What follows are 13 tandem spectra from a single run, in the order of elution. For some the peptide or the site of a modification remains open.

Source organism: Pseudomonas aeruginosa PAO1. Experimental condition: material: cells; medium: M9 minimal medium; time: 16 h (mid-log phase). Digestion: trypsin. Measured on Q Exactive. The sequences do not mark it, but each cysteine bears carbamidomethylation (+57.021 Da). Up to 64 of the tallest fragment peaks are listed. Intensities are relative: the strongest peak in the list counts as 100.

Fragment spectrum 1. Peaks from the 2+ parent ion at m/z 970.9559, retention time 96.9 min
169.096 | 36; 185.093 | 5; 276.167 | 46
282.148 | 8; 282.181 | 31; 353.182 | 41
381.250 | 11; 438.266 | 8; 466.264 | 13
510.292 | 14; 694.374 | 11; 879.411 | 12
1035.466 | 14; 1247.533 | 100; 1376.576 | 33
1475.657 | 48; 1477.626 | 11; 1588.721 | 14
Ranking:
1) PSPAIVEPDGELSEEDTR (90%)
Monoisotopic mass: 1939.9011 Da | Precursor error: -2.0 ppm | Matched intensity: 93% | Backbone bonds with an ion: 8 of 17 | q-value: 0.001 | Organism: Pseudomonas aeruginosa
Assignments: [(169.096, "int. PA"), (185.093, "b2"), (276.167, "y2"), (282.148, "b3"), (282.181, "int. PAI"), (353.182, "b4"), (381.250, "int. PAIV"), (466.264, "b5"), (510.292, "int. PAIVE"), (694.374, "b7"), (1035.466, "y9"), (1247.533, "y11"), (1376.576, "y12"), (1475.657, "y13"), (1588.721, "y14")]

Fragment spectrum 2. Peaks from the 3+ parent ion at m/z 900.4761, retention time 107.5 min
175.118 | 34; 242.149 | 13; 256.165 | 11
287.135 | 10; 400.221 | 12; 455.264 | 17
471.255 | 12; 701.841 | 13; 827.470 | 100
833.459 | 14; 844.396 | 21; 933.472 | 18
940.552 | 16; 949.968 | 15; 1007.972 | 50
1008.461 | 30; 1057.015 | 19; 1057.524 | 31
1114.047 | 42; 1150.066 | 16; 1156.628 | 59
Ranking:
1) AALQALQHPSM(ox)QHLSELPVTQQVR as its M+1 isotope (90%)
Monoisotopic mass: 2697.4021 Da | Matched intensity: 56% | Backbone bonds with an ion: 7 of 23 | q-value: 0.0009 | Organism: Pseudomonas aeruginosa
Assignments: [(175.118, "y1"), (242.149, "int. LQ"), (256.165, "b3"), (455.264, "b5"), (827.470, "y7"), (833.459, "b8"), (933.472, "y16 2+"), (940.552, "y8"), (1057.524, "y18-NH3 2+"), (1156.628, "y10")]

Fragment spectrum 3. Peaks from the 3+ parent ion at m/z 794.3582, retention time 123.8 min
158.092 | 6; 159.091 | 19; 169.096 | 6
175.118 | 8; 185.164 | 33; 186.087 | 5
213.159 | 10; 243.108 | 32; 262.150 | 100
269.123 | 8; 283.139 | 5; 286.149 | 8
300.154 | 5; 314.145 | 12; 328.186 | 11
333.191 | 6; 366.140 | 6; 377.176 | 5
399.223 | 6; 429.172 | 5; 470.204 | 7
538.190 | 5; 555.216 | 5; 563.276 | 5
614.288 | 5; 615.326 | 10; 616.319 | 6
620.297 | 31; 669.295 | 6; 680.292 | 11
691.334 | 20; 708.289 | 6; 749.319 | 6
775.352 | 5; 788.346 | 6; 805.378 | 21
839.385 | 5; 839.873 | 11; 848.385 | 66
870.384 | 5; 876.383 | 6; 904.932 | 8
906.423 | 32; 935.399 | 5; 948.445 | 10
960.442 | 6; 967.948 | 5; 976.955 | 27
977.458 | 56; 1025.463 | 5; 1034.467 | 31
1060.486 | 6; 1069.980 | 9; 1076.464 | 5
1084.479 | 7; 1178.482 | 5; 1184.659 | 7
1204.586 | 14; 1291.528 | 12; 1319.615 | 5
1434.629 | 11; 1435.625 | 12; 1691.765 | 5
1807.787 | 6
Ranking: not identified

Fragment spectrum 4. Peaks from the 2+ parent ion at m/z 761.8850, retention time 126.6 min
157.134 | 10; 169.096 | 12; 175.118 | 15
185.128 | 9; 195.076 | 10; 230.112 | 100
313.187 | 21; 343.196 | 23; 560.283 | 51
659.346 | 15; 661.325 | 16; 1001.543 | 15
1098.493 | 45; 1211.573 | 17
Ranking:
1) TQLLFEETPGMAGK as its M+1 isotope (45%)
2) TQLIFEETPGMAGK as its M+1 isotope (45%)
The I/L forms fit the peaks equally well.
Assignments, taking the likeliest candidate: [(230.112, "b2"), (343.196, "b3"), (560.283, "y6"), (661.325, "y7")]

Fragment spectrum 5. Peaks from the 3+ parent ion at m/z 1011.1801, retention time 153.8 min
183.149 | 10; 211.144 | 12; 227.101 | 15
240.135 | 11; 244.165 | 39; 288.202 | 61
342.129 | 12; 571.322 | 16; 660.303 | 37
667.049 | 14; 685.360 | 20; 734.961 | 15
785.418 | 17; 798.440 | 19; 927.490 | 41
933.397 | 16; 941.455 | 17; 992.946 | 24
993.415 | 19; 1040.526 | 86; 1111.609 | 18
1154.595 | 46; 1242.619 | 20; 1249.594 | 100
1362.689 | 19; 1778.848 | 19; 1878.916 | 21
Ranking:
1) IHTSACTVAVLPEPDEQAAIEINPADLR as its M+1 isotope (90%)
Monoisotopic mass: 3029.5128 Da | Matched intensity: 39% | Backbone bonds with an ion: 8 of 27 | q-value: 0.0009 | Organism: Pseudomonas aeruginosa
Assignments: [(288.202, "y2"), (342.129, "int. EPD"), (571.322, "y5"), (685.360, "y6"), (798.440, "y7"), (927.490, "y8"), (941.455, "b9"), (1040.526, "b10"), (1111.609, "y10")]

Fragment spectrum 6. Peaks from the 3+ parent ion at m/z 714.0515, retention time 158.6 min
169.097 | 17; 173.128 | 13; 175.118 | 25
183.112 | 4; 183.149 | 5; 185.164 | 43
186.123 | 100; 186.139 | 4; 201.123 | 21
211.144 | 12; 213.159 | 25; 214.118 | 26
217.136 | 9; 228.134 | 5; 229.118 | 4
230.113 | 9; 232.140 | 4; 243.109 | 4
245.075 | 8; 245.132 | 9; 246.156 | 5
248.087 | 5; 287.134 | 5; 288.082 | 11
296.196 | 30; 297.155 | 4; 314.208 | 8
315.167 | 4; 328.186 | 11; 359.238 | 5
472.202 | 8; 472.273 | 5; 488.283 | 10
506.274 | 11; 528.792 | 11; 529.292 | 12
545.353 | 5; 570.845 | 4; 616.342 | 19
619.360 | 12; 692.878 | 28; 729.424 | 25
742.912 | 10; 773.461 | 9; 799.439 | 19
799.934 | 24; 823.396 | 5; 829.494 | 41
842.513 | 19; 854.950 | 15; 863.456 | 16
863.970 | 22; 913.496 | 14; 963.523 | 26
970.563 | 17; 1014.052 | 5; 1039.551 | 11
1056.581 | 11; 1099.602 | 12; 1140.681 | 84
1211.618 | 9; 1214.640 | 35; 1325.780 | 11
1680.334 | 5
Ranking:
1) NVGDDLAEGKPTLPLIVTMR as its M+1 isotope (90%)
Monoisotopic mass: 2138.1405 Da | Matched intensity: 41% | Backbone bonds with an ion: 7 of 19 | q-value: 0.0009 | Organism: Pseudomonas aeruginosa
Assignments: [(175.118, "y1"), (186.123, "a2"), (214.118, "b2"), (245.132, "y4-NH3 2+"), (288.082, "int. GDD"), (296.196, "int. IVT-H2O"), (297.155, "int. EGK-H2O"), (314.208, "int. IVT"), (315.167, "int. EGK"), (506.274, "y4"), (570.845, "y10 2+"), (619.360, "y5"), (829.494, "y7"), (963.523, "y18 2+"), (1140.681, "y10"), (1325.780, "y12")]

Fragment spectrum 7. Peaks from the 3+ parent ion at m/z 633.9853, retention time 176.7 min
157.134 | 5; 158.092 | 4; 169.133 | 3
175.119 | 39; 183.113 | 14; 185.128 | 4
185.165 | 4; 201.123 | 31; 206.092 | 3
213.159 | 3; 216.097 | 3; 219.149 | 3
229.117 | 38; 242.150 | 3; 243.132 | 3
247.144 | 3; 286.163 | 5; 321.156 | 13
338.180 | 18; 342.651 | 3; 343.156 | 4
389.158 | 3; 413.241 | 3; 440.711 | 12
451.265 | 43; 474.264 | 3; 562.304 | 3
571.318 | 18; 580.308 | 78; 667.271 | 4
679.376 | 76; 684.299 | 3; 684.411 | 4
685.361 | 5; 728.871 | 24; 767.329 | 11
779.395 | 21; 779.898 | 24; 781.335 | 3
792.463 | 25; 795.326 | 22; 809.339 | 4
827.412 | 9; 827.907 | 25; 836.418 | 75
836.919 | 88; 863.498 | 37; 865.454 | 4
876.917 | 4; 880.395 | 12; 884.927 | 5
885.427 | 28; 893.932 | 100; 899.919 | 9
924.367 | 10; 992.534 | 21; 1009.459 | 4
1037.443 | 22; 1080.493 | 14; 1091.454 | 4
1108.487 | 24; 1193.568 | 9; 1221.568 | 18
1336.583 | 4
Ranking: unassigned

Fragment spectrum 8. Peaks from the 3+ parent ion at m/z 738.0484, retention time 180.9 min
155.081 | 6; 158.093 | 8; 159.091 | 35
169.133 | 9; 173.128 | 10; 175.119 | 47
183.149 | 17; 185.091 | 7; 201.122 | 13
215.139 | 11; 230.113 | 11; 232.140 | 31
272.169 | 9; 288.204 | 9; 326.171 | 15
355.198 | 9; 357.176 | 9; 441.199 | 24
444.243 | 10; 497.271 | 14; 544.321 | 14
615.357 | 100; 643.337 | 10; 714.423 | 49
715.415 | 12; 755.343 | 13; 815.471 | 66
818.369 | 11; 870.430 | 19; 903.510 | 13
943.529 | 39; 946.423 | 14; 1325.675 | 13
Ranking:
1) ATISAAQPLDDWQTVANAALR (90%)
Monoisotopic mass: 2211.1284 Da | Precursor error: -2.3 ppm | Matched intensity: 74% | Backbone bonds with an ion: 9 of 20 | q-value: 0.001 | Organism: Pseudomonas aeruginosa
Assignments: [(155.081, "b2-H2O"), (158.093, "y1-NH3"), (159.091, "imm. W"), (173.128, "int. IS-CO"), (175.119, "y1"), (201.122, "int. IS"), (215.139, "int. TI"), (230.113, "int. QT"), (288.204, "y2"), (326.171, "int. PLD"), (355.198, "b4-H2O"), (441.199, "int. PLDD"), (444.243, "b5"), (497.271, "b6-H2O"), (544.321, "y5"), (615.357, "y6"), (643.337, "b7"), (714.423, "y7"), (815.471, "y8"), (943.529, "y9")]

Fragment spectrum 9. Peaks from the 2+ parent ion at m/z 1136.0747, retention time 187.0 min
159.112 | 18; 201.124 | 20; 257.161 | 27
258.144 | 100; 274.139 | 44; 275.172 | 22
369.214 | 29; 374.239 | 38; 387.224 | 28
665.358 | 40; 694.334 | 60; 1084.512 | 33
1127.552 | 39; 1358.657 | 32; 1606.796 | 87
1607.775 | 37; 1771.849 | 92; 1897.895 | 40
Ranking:
1) SVSLLGDQLNSLLEDGAYVQK and a sodium ion in place of a proton (+21.982 Da), position not fixed by the fragments (40%)
Assignments: [(159.112, "a2"), (201.124, "int. SL"), (257.161, "y2-H2O"), (258.144, "y2-NH3"), (274.139, "b3"), (275.172, "y2"), (369.214, "b4-H2O"), (374.239, "y3"), (387.224, "b4"), (665.358, "y6"), (694.334, "b7"), (1127.552, "prec-NH3 2+"), (1606.796, "b15"), (1771.849, "y16"), (1897.895, "b18")]

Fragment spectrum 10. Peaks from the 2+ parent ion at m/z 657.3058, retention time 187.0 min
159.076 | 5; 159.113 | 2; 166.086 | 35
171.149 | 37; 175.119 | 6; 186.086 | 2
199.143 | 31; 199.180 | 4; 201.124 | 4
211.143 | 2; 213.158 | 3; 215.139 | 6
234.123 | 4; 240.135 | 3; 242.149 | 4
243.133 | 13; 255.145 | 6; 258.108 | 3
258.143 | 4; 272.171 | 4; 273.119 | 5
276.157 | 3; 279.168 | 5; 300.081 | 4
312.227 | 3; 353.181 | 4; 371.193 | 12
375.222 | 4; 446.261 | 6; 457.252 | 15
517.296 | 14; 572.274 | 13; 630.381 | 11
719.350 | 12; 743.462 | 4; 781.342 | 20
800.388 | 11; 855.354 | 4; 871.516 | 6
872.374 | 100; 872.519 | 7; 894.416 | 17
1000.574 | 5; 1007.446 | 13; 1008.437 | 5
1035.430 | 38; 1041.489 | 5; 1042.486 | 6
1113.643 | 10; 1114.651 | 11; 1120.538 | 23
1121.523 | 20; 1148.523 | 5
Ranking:
1) ASNFLTTDYIF with a sodium ion in place of a proton (+21.982 Da) (unlocalised) (90%)
Organism: Pseudomonas aeruginosa
Assignments: [(159.076, "b2"), (166.086, "y1"), (215.139, "int. LT"), (273.119, "b3"), (279.168, "y2"), (781.342, "y6"), (855.354, "b8-NH3"), (872.374, "b8"), (894.416, "y7"), (1007.446, "a9"), (1035.430, "b9"), (1041.489, "y8"), (1042.486, "y8 13C"), (1148.523, "b10")]

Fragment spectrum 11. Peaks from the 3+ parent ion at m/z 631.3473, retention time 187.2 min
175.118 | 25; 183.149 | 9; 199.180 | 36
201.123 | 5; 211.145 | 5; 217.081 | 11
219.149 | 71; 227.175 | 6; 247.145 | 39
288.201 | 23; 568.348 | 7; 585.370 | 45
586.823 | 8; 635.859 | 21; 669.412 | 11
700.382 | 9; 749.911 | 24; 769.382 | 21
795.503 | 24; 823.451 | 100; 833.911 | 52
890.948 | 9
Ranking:
1) FVFVEVPEQPLPSLLR with a sodium ion in place of a proton (+21.982 Da) (unlocalised) (90%)
Organism: Pseudomonas aeruginosa
Assignments: [(175.118, "y1"), (183.149, "int. PL-CO"), (199.180, "int. LL-CO"), (201.123, "int. SL"), (211.145, "int. PL"), (219.149, "a2"), (227.175, "int. LL"), (247.145, "b2"), (288.201, "y2"), (568.348, "y5-NH3"), (585.370, "y5"), (635.859, "y11 2+"), (700.382, "y12 2+"), (749.911, "y13 2+"), (795.503, "y7"), (823.451, "y14 2+")]

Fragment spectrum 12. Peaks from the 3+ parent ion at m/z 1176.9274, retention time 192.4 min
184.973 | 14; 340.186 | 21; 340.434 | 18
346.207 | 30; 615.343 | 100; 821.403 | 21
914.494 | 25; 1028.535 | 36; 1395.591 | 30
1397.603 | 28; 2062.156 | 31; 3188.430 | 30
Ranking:
1) GYPIEQLAEKSDYLETCYLLLNGELPTAAQK as its M+1 isotope (60%)
Assignments: [(340.186, "int. PIE"), (346.207, "y3"), (615.343, "y6"), (914.494, "y9"), (1028.535, "y10")]

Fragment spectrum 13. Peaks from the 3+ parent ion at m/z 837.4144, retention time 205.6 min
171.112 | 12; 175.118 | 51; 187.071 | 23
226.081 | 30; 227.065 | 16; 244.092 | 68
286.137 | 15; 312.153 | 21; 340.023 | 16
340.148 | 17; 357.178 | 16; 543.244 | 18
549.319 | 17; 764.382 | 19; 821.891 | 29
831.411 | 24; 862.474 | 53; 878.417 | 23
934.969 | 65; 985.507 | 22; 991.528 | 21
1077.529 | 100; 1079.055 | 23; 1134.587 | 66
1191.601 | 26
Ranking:
1) QDIGEVLIDSIDAQEEALNFIR and a sodium ion in place of a proton (+21.982 Da), position not fixed by the fragments (90%)
Organism: Pseudomonas aeruginosa
Assignments: [(171.112, "int. IG"), (175.118, "y1"), (187.071, "int. GE"), (226.081, "b2-H2O"), (227.065, "b2-NH3"), (244.092, "b2"), (340.148, "b3-NH3"), (357.178, "b3"), (543.244, "b5"), (549.319, "y4"), (764.382, "y13 2+"), (821.891, "y14 2+"), (831.411, "prec-H2O 3+"), (862.474, "y7"), (878.417, "y15 2+"), (934.969, "y16 2+"), (991.528, "y8"), (1077.529, "y19 2+"), (1191.601, "y21 2+")]